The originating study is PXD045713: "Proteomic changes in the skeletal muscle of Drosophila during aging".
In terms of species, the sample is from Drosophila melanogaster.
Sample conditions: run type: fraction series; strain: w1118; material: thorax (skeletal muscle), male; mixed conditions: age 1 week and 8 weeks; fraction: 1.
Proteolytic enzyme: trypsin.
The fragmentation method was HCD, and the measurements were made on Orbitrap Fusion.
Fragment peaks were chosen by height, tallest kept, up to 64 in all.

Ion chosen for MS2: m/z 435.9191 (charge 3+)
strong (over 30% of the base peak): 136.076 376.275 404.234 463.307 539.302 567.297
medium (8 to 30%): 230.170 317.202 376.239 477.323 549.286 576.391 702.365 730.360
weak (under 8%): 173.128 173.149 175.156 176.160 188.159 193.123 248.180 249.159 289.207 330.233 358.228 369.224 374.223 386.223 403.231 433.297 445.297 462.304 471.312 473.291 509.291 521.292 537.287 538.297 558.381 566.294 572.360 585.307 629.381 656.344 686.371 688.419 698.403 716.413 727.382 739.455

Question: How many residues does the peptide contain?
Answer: It contains 7 residues.

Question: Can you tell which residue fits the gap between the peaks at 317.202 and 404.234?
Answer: A residue mass of 87.032, that of serine (S), matches the observed gap of 87.032.

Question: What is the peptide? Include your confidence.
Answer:
  [TMT6plex]-SSYYLSK[TMT6plex] (near certain)

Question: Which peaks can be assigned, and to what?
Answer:
  136.076 immonium Y
  230.170 cleaved tag
  289.207 a1
  317.202 b1
  376.239 a2
  376.275 y1
  386.223 b2-H2O
  404.234 b2
  445.297 y2-H2O
  463.307 y2
  539.302 a3
  549.286 b3-H2O
  558.381 y3-H2O
  567.297 b3
  576.391 y3
  702.365 a4
  730.360 b4
  739.455 y4

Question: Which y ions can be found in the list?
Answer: y1, y2, y3 and y4.

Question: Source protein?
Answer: Glycerol-3-phosphate dehydrogenase (Gpo1, Q7K569), residues 185 to 191; the same sequence is also encoded elsewhere (other genes: 2).